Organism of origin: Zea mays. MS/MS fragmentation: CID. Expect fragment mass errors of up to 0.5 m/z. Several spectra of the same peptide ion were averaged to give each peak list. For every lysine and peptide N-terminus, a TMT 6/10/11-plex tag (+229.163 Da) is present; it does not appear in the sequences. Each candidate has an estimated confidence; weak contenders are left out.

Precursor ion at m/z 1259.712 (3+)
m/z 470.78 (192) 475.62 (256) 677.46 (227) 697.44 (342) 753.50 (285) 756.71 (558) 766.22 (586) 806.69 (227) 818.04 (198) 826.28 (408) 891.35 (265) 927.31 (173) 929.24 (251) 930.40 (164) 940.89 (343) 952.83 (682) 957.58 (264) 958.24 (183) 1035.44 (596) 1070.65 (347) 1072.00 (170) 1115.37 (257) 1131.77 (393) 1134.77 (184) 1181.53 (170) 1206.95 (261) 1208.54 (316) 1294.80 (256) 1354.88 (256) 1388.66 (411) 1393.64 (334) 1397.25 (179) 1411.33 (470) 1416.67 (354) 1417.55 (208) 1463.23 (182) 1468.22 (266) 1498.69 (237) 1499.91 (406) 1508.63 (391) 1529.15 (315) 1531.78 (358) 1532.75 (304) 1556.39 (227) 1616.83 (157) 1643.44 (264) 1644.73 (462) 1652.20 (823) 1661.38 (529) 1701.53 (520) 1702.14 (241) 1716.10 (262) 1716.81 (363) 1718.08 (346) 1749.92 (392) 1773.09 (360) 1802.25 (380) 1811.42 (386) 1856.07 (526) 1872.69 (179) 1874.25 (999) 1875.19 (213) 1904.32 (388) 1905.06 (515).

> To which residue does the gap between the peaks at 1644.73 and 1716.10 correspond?
The separation is 71.37, consistent with alanine (A) at residue mass 71.04.

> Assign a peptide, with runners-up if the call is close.
LNPLVSSLSLYDIAGTPGVAADVSHINSPALVK
P(correct): 99%

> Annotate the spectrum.
756.71 (y5) | 957.58 (y7) | 1070.65 (y8) | 1294.80 (y10) | 1393.64 (y11) | 697.44 (y11++) | 1508.63 (y12) | 1749.92 (y15) | 952.83 (y17++) | 1181.53 (y22++) | 1463.23 (y27++) | 1661.38 (y31++) | 1718.08 (y32++) | 1416.67 (b11) | 1531.78 (b12) | 1644.73 (b13) | 1716.10 (b14) | 1773.09 (b15) | 1468.22 (b27++) | 1652.20 (b31++) | 1701.53 (b32++) | 1616.83 (a13) | 1417.55 (b11 13C) | 1532.75 (b12 13C)